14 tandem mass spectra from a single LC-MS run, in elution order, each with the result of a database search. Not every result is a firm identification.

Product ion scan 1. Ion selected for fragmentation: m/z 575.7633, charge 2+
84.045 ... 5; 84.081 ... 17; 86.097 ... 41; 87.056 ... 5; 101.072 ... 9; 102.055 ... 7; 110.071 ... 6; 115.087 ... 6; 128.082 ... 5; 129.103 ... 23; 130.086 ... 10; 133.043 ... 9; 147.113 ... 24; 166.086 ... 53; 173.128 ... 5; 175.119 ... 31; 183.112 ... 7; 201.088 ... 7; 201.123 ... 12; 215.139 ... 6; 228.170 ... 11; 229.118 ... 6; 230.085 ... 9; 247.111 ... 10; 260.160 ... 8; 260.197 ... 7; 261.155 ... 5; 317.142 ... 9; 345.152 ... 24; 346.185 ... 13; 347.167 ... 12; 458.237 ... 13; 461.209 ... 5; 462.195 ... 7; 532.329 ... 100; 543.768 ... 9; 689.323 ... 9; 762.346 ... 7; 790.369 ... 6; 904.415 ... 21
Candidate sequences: {"VM(ox)NTN(deam)IDGNR": "65%", "VM(ox)NTNIDGN(deam)R": "30%"}
The peaks do not settle the modification site.
Peak identities (best match):
y1	175.119
y3	346.185
y4	461.209
y6	689.323
y7	790.369
y8	904.415
b2	247.111
b4	462.195
b2-CH4SO	183.112
immonium L/I	86.097
immonium N	87.056

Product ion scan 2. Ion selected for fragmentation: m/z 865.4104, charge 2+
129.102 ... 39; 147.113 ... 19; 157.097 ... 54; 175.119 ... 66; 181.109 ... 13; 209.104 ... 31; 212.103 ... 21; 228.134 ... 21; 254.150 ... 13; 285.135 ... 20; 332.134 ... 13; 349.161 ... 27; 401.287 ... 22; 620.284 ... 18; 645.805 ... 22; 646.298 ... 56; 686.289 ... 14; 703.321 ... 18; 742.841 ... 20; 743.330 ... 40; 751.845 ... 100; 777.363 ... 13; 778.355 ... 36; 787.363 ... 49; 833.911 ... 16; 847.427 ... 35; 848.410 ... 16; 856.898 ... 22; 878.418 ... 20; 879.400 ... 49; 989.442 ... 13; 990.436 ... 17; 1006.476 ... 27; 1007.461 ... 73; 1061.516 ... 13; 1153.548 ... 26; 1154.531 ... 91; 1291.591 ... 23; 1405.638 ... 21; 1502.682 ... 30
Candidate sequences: {"GVAPNHFQTSAGN(deam)C(cam)LR": "95%"}
Mods: deamidation on N13 and carbamidomethylation on C14
Bonds covered: 10 of 15
Peak identities:
y1	175.119
y5	620.284
y7	778.355
y8	879.400
y9	1007.461
y10	1154.531
y11	1291.591
y11²⁺	646.298
y12	1405.638
y12²⁺	703.321
y13	1502.682
y13²⁺	751.845
y14²⁺	787.363
b2	157.097
b3	228.134
y9-H2O	989.442
y9-NH3	990.436
y13-H2O²⁺	742.841
y13-NH3²⁺	743.330
a2	129.102
precursor-NH3²⁺	856.898
PN internal	212.103
HF internal	285.135
PNH internal	349.161

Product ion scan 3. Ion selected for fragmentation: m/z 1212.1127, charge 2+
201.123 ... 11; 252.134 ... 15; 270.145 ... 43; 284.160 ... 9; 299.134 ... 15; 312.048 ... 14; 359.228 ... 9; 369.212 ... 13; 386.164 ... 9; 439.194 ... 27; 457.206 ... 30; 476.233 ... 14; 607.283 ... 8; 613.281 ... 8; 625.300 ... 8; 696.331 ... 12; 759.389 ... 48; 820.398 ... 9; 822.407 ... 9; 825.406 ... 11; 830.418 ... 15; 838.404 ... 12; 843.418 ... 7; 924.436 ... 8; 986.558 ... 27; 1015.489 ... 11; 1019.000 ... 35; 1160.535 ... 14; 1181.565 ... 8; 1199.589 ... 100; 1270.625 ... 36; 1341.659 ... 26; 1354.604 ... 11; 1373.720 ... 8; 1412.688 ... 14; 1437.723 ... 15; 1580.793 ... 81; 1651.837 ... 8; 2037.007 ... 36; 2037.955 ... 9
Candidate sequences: {"LSSVPSGGSAPAAAAPSGGAAPK(cm)AEEK": "40%"}
Peak identities:
y4	476.233
y6	759.389
y7	830.418
y10	1015.489
y12	1199.589
y13	1270.625
y14	1341.659
y15	1412.688
y17	1580.793
y18	1651.837
y23	2037.007
y23²⁺	1019.000
b2	201.123
b10	843.418
y12-H2O	1181.565
b3-H2O	270.145
b4-H2O	369.212
b10-H2O	825.406
PK(cm) internal	284.160
PSGG internal	299.134
PSGGS internal	386.164
PSGGSA internal	457.206
PK(cm)AEE internal	613.281

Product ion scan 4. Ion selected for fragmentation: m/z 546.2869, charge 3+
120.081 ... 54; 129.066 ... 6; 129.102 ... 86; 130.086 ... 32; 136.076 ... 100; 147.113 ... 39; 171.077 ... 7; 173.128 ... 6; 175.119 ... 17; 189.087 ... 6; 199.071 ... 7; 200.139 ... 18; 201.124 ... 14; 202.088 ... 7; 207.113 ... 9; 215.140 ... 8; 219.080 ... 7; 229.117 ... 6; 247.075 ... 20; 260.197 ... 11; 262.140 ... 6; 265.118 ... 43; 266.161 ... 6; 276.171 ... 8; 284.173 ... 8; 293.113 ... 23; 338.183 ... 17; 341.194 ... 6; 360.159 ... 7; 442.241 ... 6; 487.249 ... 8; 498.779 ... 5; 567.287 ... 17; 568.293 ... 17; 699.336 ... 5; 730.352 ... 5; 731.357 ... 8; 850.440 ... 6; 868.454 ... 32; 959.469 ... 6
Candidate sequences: {"YEISFKPTEVGTHK selected as M+1": "90%"}
Mods: none
Bonds covered: 6 of 13
Peak identities:
y1	147.113
y2	284.173
y4	442.241
y8	868.454
y9²⁺	498.779
b2	293.113
y1-H2O	129.102
y1-NH3	130.086
y2-H2O	266.161
y8-H2O	850.440
a2	265.118
IS-CO internal	173.128
IS internal	201.124
EV internal	229.117
FK internal	276.171
immonium F	120.081
immonium Y	136.076

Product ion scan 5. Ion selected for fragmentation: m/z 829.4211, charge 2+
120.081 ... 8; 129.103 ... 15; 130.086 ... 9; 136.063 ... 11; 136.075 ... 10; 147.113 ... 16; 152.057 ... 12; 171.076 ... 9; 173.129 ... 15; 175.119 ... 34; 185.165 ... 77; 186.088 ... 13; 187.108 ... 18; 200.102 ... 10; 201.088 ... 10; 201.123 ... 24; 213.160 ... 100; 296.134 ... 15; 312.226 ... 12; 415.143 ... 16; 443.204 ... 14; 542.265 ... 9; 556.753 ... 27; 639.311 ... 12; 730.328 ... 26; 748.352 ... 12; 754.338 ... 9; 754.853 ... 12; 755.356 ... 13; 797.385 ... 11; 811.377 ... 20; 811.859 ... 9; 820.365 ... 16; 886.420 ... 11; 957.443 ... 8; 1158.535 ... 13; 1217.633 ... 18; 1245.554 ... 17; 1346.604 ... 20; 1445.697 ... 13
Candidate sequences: {"IVVTSSNAGVHGNFGQA": "90%"}
Mods: none
Bonds covered: 7 of 16
Peak identities:
y7	730.328
y9	886.420
y10	957.443
y12	1158.535
y13	1245.554
y14	1346.604
y15	1445.697
b2	213.160
b3	312.226
y2-H2O	200.102
y2-NH3	201.088
a2	185.165
VT-CO internal	173.129
NA internal	186.088
VT internal	201.123
immonium F	120.081

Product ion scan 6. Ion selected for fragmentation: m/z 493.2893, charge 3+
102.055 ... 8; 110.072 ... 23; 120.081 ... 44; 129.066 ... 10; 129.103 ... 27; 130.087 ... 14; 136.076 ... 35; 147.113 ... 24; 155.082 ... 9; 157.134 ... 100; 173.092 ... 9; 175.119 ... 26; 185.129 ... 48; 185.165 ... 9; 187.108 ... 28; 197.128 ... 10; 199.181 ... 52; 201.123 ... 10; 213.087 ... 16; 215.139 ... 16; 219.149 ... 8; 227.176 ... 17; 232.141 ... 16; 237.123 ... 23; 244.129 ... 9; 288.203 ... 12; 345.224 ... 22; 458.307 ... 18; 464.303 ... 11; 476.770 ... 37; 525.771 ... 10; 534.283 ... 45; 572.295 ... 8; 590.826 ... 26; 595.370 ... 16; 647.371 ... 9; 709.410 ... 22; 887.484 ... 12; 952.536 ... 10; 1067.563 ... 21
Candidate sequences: {"AIIIDGK(cm)NHLLGR": "75%"}
Peak identities:
y1	175.119
y2	232.141
y3	345.224
y4	458.307
y5	595.370
y6	709.410
y8	952.536
y8²⁺	476.770
y9	1067.563
y9²⁺	534.283
y10²⁺	590.826
y11²⁺	647.371
b2	185.129
y9-NH3²⁺	525.771
a2	157.134
II-CO internal	199.181
II internal	227.176
GK(cm) internal	244.129
immonium H	110.072

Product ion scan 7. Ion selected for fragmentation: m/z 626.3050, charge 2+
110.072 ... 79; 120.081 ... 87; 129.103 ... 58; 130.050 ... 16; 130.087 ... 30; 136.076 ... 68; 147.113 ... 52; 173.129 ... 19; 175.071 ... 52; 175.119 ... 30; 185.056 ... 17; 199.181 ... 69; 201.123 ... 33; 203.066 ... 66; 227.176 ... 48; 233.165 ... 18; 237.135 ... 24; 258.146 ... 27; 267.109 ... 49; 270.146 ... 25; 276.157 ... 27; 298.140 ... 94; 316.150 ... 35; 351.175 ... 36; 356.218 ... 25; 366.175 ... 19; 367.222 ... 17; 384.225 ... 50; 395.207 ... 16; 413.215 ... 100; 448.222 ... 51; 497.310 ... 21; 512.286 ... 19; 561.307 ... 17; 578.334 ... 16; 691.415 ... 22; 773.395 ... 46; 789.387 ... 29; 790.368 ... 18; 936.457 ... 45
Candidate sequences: not identified

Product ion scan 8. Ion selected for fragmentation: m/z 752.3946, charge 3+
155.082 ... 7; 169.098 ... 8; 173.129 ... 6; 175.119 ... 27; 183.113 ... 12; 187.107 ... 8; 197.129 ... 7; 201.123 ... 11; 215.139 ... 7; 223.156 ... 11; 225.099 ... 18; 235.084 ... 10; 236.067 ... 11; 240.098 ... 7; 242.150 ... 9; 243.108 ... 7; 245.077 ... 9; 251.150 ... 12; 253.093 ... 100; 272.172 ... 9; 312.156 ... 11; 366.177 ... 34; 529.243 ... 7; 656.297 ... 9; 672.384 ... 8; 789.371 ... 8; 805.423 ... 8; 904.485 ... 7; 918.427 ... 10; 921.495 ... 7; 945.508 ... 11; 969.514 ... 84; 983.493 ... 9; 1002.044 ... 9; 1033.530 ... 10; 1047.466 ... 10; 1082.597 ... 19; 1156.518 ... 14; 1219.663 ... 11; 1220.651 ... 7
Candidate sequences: {"DHIYLQLH(ox)HLPAEQLQQR": "30%", "DHIYLQLHH(ox)LPAEQLQQR": "5%"}
The peaks do not settle the modification site.
Peak identities (best match):
y1	175.119
y5	672.384
y8	969.514
y9	1082.597
y10	1219.663
y15²⁺	945.508
y16²⁺	1002.044
b2	253.093
b3	366.177
b4	529.243
b2-H2O	235.084
a2	225.099
PA internal	169.098
HI-CO internal	223.156
LQ internal	242.150
HI internal	251.150

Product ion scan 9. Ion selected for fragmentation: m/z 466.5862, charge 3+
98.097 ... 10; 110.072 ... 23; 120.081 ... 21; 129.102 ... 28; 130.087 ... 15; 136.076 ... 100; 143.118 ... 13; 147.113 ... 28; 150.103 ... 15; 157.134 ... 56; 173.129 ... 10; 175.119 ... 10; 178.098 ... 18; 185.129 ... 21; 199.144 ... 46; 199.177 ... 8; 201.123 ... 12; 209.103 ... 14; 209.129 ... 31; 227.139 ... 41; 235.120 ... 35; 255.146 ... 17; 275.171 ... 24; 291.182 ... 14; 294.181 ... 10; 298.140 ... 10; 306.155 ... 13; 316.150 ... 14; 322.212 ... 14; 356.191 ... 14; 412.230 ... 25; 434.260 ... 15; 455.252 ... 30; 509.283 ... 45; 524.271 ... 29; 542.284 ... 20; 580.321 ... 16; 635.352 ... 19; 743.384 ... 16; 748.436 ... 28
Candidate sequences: {"(+26)-VTLDSLYAPHAGK": "90%"}
Mods: an acetaldehyde adduct on the N-terminus
Bonds covered: 9 of 12
Peak identities:
y1	147.113
y3	275.171
y4	412.230
y5	509.283
y5²⁺	255.146
y6	580.321
y7	743.384
b2	227.139
b4	455.252
b5	542.284
y1-H2O	129.102
y1-NH3	130.087
b2-H2O	209.129
b3-H2O	322.212
b5-H2O	524.271
a1	98.097
a2	199.144
SL-CO internal	173.129
SL internal	201.123
HA internal	209.103
PH internal	235.120
LDS-H2O internal	298.140
APH internal	306.155
LDS internal	316.150
immonium H	110.072
immonium Y	136.076

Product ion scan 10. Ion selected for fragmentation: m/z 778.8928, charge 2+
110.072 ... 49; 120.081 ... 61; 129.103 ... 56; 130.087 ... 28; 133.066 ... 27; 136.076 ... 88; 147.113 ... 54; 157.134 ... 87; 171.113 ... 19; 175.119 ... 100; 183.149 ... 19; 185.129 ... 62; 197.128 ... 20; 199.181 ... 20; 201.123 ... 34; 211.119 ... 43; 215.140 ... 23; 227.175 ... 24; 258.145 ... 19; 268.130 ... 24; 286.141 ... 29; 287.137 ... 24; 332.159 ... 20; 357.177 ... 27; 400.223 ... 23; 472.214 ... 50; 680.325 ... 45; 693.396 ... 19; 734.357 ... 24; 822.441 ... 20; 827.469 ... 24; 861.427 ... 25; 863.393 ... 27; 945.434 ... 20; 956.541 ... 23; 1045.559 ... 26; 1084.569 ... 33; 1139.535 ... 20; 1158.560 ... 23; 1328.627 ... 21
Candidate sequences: {"AREDYVEYLIER selected as M+1": "99%"}
Mods: none
Bonds covered: 6 of 11
Peak identities:
y1	175.119
y5	693.396
y6	822.441
y8	1084.569
y10	1328.627
b4	472.214
b6	734.357
b7	863.393
b9	1139.535
y2-NH3	287.137
y3-NH3	400.223
b2-NH3	211.119
immonium Y	136.076

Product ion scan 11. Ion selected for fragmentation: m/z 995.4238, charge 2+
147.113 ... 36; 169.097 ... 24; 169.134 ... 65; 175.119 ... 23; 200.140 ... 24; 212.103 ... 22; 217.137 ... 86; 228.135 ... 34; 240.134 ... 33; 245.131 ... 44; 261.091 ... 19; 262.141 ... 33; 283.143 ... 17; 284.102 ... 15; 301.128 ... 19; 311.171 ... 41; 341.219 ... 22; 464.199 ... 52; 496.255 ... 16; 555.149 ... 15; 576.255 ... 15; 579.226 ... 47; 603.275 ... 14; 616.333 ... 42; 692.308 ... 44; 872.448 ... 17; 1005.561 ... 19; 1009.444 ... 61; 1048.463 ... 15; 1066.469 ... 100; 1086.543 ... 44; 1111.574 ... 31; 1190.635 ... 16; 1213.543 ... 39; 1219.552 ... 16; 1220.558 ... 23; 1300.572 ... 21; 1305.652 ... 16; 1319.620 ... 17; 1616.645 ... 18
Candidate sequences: {"LMESDNSFGP(ox)GFLDSDDK": "70%"}
Peak identities:
y1	147.113
y2	262.141
y4	464.199
y5	579.226
y6	692.308
y9	1009.444
y10	1066.469
y11	1213.543
y12	1300.572
b2	245.131
y10-H2O	1048.463
a2	217.137
ME internal	261.091

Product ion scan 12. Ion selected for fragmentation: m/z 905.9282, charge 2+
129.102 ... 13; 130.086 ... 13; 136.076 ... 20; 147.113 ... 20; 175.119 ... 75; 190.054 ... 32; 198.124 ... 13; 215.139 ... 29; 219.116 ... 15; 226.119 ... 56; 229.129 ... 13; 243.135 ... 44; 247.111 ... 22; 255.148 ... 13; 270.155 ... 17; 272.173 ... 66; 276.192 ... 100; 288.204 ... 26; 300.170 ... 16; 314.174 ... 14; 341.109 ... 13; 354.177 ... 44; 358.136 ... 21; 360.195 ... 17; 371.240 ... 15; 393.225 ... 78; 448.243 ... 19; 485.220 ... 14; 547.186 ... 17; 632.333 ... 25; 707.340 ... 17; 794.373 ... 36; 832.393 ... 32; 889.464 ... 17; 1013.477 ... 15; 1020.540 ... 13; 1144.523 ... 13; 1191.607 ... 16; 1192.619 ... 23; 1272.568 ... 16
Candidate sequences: {"LEAPQQMYW(diox)NTELR": "85%"}
Mods: dioxidation on W9
Bonds covered: 8 of 13
Peak identities:
y1	175.119
y2	288.204
y5	632.333
y7	1013.477
y8	1144.523
y9	1272.568
b2	243.135
b3	314.174
y6-H2O	832.393
a2	215.139
PQQ internal	354.177
PQQM internal	485.220
immonium Y	136.076

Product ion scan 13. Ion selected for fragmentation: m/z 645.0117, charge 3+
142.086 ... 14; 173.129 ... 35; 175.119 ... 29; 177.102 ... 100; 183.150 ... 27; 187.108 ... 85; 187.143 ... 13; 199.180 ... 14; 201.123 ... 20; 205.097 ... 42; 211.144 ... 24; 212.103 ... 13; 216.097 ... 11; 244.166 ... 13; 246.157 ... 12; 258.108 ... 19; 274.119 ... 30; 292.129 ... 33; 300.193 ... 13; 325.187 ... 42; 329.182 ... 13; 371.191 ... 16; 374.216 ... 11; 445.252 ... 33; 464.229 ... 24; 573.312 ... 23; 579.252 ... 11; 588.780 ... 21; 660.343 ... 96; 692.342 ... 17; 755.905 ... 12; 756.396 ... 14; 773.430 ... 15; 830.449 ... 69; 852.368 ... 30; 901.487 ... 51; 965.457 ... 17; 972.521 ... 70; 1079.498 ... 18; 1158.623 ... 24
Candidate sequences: {"GFSLQELK(cm)AAGISQAQAR": "75%"}
Peak identities:
y1	175.119
y2	246.157
y3	374.216
y4	445.252
y5	573.312
y6	660.343
y7	773.430
y8	830.449
y9	901.487
y10	972.521
y11	1158.623
b2	205.097
b3	292.129
y7-NH3	756.396
y14-H2O²⁺	755.905
b3-H2O	274.119
a2	177.102
SL-CO internal	173.129
SL internal	201.123
SQ internal	216.097
QE internal	258.108
LK(cm) internal	300.193
SLQ internal	329.182
LQE internal	371.191

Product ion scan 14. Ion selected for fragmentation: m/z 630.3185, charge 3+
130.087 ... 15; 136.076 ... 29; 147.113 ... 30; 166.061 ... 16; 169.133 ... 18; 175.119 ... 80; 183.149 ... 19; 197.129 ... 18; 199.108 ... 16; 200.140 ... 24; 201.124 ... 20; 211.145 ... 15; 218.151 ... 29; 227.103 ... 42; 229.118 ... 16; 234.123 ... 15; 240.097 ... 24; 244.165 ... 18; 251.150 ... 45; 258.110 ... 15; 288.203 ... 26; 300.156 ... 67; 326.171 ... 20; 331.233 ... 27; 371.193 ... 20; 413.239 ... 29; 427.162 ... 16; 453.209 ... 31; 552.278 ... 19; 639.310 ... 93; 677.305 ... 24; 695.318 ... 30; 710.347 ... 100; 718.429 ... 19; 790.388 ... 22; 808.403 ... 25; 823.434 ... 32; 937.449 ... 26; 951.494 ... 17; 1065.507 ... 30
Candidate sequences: {"IHPEMSIEQLASVYDR selected as M+1": "99%"}
Mods: none
Bonds covered: 10 of 15
Peak identities:
y1	175.119
y3	453.209
y4	552.278
y5	639.310
y6	710.347
y7	823.434
y8	951.494
b2	251.150
b6	695.318
b7	808.403
b8	937.449
b9	1065.507
b6-H2O	677.305
b7-H2O	790.388
PE-CO internal	199.108
SI internal	201.124
PE internal	227.103
EQ-H2O internal	240.097
EQ internal	258.110
IEQ internal	371.193
immonium Y	136.076

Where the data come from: Species in the dataset: Caenorhabditis elegans and Homo sapiens. The study examines how metazoan cells clear proteins made by stop codon readthrough into the 3′UTR, involving the BAG6 chaperone complex and the ribosome collision sensor GCN1. Proteomics covers affinity pull-downs (GFP-Trap interactome and mRNA pull-down of a YFP reporter) from C. elegans and samples from human HEK293 cells. Protease: trypsin. The instrument in this experiment was Q Exactive HF; ions were fragmented by HCD.